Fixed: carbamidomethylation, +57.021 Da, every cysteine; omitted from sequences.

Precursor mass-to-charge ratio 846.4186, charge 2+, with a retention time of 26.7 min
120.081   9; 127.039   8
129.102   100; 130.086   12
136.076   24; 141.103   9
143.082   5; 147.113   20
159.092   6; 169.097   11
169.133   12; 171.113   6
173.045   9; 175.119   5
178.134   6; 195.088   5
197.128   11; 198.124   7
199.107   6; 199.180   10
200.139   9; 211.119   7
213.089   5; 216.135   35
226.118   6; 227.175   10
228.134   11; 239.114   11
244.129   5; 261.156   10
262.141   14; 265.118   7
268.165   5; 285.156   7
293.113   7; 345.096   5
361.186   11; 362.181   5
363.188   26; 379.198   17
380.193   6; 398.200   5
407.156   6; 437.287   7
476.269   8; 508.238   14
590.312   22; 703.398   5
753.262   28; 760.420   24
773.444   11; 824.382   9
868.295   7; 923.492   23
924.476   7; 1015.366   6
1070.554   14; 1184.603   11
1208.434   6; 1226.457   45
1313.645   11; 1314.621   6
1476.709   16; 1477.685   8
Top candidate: SKYENFYGINITDK
How sure: 99%
Also possible: none
Modifications: none
Chemical formula: C77H114N18O25
Calculated monoisotopic mass: 1690.8203 Da
Precursor mass error: +1.4 ppm
Explained intensity: 61%
Protein: Heat shock protein 101 (PF3D7_1116800, Q8IIJ8)
Measured neutral mass: 1690.823 Da
Order taken from the database: S1-K2
Fragment matches: 147.113 = y1, 262.141 = y2, 363.188 = y3, 476.269 = y4, 590.312 = y5, 703.398 = y6, 760.420 = y7, 923.492 = y8, 1070.554 = y9, 1184.603 = y10, 1313.645 = y11, 1476.709 = y12, 216.135 = b2, 379.198 = b3, 508.238 = b4, 129.102 = y1-H2O, 130.086 = y1-NH3, 244.129 = y2-H2O, 198.124 = b2-H2O, 199.107 = b2-NH3, 361.186 = b3-H2O, 171.113 = internal-GI, 200.139 = internal-IN-CO, 228.134 = internal-IN, 265.118 = internal-YE-CO, 285.156 = internal-GIN, 293.113 = internal-YE, 407.156 = internal-YEN, 120.081 = F immonium, 136.076 = Y immonium

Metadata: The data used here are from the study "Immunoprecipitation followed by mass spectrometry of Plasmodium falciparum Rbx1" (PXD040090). This one is from Plasmodium falciparum 3D7. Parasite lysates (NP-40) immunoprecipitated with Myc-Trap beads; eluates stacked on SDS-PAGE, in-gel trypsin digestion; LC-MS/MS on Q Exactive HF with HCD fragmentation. Recorded for this sample: genotype: episomal PfRbx1-myc expression; treatment: Myc-Trap immunoprecipitation; extract: anti-Myc immunoprecipitate eluate. The protease used was trypsin. Acquisition: HCD on Q Exactive HF.